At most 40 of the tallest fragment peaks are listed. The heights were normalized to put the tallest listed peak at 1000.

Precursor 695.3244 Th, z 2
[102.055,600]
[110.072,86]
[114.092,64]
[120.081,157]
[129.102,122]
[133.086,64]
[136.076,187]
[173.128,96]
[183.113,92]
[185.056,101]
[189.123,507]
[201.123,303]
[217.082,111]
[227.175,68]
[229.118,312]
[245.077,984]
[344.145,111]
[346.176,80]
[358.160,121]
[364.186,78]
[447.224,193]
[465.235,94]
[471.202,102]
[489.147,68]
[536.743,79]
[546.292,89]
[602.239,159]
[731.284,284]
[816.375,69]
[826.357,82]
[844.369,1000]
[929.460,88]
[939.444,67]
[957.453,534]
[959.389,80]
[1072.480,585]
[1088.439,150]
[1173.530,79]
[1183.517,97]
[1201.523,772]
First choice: K(gg)C(nem)MELIDEVA (99%)
Chemical formula: C58H96N14O21S2; Monoisotopic mass: 1388.6316 Da; Error: +1.9 ppm; Intensity explained: 81%; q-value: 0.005; Source protein: Heat shock protein 90 (hsp-90, Q18688); Position in protein: 390-399; Organism: Caenorhabditis elegans; Measured neutral mass: 1388.634 Da; Residues whose order the peaks leave open: K1-C2, V9-A10
Ion assignments: 102.055 imm E; 189.123 y2; 201.123 ID-CO internal; 217.082 DE-CO internal; 227.175 LI internal; 229.118 ID internal; 245.077 DE internal; 344.145 DEV internal; 358.160 IDE internal; 471.202 b2; 489.147 C(nem)ME internal; 536.743 b7++; 602.239 b3; 731.284 b4; 816.375 a5; 826.357 b5-H2O; 844.369 b5; 929.460 a6; 939.444 b6-H2O; 957.453 b6; 1072.480 b7; 1173.530 a8; 1183.517 b8-H2O; 1201.523 b8

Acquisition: Material from Caenorhabditis elegans was analysed. Sample conditions: material: whole worms; genotype: wild type; time: day 5 of adulthood; extract: diGly (K-ε-GG) peptide enrichment; treatment: rpn-6 RNAi. Protease for the digest: trypsin. Which instrument and fragmentation? Q Exactive HF and HCD.